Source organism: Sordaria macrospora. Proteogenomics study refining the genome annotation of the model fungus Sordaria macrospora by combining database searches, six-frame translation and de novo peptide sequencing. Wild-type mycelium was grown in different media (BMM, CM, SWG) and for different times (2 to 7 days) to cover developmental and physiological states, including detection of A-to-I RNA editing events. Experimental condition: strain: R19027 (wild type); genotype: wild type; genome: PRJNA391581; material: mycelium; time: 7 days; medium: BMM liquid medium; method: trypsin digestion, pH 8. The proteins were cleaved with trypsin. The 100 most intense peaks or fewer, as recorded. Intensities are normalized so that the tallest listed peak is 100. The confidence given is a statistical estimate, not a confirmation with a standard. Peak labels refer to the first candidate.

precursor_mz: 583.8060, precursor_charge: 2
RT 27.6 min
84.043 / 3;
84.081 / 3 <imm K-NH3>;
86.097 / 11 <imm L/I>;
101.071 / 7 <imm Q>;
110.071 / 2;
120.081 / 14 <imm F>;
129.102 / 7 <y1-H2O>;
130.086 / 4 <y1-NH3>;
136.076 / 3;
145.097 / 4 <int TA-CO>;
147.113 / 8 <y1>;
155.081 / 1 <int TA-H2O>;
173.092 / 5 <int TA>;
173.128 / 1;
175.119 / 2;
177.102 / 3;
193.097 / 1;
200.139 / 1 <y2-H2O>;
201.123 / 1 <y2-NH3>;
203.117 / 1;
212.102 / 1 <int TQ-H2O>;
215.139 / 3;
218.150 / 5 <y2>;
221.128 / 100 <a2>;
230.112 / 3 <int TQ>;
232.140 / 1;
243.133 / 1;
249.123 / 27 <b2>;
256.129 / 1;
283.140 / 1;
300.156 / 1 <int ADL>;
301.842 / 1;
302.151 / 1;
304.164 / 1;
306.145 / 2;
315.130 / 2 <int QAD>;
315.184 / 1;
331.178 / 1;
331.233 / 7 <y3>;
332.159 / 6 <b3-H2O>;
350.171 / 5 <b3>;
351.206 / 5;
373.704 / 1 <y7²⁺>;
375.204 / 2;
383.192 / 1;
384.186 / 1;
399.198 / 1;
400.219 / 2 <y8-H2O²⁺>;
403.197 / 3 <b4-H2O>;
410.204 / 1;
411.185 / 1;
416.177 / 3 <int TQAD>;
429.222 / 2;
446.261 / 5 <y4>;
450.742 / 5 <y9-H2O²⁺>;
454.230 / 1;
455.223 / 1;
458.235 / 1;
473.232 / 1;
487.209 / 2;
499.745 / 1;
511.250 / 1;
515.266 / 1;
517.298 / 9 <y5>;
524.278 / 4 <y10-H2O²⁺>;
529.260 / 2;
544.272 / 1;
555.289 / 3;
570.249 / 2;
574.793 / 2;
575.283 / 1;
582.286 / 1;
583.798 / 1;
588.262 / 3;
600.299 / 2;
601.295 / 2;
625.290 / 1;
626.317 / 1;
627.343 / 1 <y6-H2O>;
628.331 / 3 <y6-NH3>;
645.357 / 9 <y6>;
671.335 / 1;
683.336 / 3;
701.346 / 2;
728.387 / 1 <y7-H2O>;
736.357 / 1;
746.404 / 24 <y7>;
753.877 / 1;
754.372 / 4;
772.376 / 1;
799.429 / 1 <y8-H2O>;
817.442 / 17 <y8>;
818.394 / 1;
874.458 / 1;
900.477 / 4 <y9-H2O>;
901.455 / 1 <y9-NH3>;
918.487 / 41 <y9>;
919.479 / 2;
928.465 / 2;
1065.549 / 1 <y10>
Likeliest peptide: TFTATQADLAK [99%]
PTMs: none
Precursor error: -0.4 ppm
Intensity explained: 80%
Cleavages seen: 10 of 10
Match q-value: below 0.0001
Species: Sordaria macrospora
Order not shown by the fragments: none